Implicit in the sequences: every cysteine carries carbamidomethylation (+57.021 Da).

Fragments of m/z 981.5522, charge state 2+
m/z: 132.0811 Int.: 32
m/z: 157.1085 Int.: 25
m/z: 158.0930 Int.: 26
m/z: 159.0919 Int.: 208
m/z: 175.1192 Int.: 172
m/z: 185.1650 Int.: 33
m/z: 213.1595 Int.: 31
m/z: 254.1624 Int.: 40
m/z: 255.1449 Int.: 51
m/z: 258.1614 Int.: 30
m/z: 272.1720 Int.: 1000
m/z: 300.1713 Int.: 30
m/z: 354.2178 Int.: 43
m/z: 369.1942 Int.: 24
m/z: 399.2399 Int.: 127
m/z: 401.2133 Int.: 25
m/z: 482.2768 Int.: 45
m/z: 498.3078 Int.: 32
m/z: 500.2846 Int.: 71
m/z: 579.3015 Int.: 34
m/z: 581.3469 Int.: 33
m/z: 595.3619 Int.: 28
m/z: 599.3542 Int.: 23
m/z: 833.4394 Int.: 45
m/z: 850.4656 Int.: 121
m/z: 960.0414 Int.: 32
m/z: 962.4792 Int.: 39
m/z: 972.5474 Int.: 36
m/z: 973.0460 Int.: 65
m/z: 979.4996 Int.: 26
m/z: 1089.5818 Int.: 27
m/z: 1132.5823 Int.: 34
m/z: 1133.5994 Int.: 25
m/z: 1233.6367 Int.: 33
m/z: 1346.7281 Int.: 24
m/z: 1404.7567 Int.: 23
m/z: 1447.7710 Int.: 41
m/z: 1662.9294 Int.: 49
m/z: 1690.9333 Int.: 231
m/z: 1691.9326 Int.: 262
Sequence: VLWVTLTGIEGHRVEPR
Reliability: 0.99
Lower-ranked matches: n/a
Elemental formula: C89H144N26O24
Calculated monoisotopic mass: 1961.0847 Da
Backbone bonds with an ion: 10 of 16
Protein match: Hexokinase-3 (HK3, P52790)
Protein's organism: Homo sapiens
Precursor neutral mass: 1961.090 Da
Residues whose order the peaks leave open: V1-L2, L6-I9, G11-R13
Fragment annotation:
- 157.1085: y1-H2O
- 158.0930: y1-NH3
- 159.0919: imm W
- 175.1192: y1
- 185.1650: a2
- 213.1595: b2
- 254.1624: y2-H2O
- 255.1449: y2-NH3
- 272.1720: y2
- 300.1713: int. LW
- 399.2399: b3
- 401.2133: y3
- 482.2768: y4-H2O
- 498.3078: b4
- 500.2846: y4
- 581.3469: b5-H2O
- 599.3542: b5
- 833.4394: y7-NH3
- 850.4656: y7
- 962.4792: y8-NH3
- 972.5474: precursor-H2O^2
- 973.0460: precursor-NH3^2
- 979.4996: y8
- 1132.5823: y10-NH3
- 1233.6367: y11-NH3
- 1346.7281: y12-NH3
- 1447.7710: y13-NH3
- 1662.9294: a15
- 1690.9333: b15
- 1691.9326: b15 M+1

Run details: Sample origin: Homo sapiens. The enzyme used for digestion was trypsin. The spectra were recorded with HCD fragmentation.